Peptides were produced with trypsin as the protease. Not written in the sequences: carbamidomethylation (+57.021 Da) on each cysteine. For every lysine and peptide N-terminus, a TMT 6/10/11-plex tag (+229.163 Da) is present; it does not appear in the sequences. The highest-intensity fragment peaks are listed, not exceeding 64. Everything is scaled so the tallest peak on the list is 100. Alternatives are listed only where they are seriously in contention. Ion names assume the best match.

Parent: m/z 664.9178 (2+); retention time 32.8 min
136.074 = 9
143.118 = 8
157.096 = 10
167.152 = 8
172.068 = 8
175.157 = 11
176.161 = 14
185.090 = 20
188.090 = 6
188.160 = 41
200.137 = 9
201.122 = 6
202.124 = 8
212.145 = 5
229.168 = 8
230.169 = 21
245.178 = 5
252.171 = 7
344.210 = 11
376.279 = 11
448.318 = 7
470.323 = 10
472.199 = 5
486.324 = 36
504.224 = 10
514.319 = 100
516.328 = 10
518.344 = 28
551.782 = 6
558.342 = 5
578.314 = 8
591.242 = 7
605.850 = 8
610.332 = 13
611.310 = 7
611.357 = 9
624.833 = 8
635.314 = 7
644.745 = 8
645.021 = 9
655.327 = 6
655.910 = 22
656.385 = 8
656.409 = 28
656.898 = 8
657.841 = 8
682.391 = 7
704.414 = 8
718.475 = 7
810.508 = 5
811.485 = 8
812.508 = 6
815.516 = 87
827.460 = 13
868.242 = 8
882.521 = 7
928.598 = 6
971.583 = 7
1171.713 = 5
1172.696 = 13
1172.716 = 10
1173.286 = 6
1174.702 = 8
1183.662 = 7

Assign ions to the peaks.
internal PS-CO 157.096
internal PS 185.090
internal SL 201.122
intact tag 230.169
b1 344.210
y1 376.279
a3 486.324
b3 514.319
y3 518.344
precursor-H2O++ 655.910
precursor-NH3++ 656.409
y5 718.475
b6 811.485
y6 815.516
b7 882.521
y7 928.598

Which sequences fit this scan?
NGLPSLAAK (confidence 0.99)

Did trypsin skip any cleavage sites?
The peptide contains none.

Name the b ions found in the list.
b1, b3, b6 and b7.